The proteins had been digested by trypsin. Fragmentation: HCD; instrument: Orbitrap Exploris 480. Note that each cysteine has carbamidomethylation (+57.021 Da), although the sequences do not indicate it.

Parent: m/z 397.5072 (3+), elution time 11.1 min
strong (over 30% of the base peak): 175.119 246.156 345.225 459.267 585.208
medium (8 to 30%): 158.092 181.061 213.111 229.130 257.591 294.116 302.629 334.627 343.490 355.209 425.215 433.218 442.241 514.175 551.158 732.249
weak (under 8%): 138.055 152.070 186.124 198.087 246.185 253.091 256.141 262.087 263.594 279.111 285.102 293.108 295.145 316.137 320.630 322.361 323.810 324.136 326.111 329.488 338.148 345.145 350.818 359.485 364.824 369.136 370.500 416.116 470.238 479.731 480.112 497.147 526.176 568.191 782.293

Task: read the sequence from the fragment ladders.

Precursor at m/z 397.5072 and 3+, hence neutral mass 1189.500 Da.

Here is the y series, read from the C-terminus and starting from water plus a proton (19.018):
y1 175.119: +156.101 = R
y2 246.156: +71.037 = A
y3 345.225: +99.069 = V
y4 459.267: +114.042 = N
Interval from the last y ion to the full peptide (MH+): 731.24 = an unread stretch

b ladder, read from the N-terminal end, beginning with a proton (1.007):
b2 262.087: +261.080 = a gap that may be C(+57.02) + T, or M(+15.99) + N (this step gives no order)
b4 514.175: +252.088 = a gap that may be D + H (this step gives no order)
b5 585.208: +71.033 = A
b6 732.249: +147.041 = M(+15.99)

What the steps support is [261.080 Da][252.088 Da]AM[Oxidation]NVAR; they leave the rest open.

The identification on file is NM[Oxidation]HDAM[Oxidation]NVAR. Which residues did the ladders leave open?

- NM[Oxidation]: calculated 261.078, observed 261.080
- HD: calculated 252.086, observed 252.088
The whole peptide comes to 1189.497 Da, against 1189.500 measured.

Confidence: almost certain, 99%
Identified fragments: 158.092: y1-NH3, 175.119: y1, 198.087: b2-CH4SO, 229.130: y2-NH3, 246.156: y2, 253.091: int(HD), 257.591: b4 2+, 262.087: b2, 285.102: int(M[Oxidation]H), 293.108: b5 2+, 295.145: y5-NH3 2+, 345.225: y3, 442.241: y4-NH3, 459.267: y4, 497.147: b4-NH3, 514.175: b4, 568.191: b5-NH3, 585.208: b5, 732.249: b6, 782.293: b7-CH4SO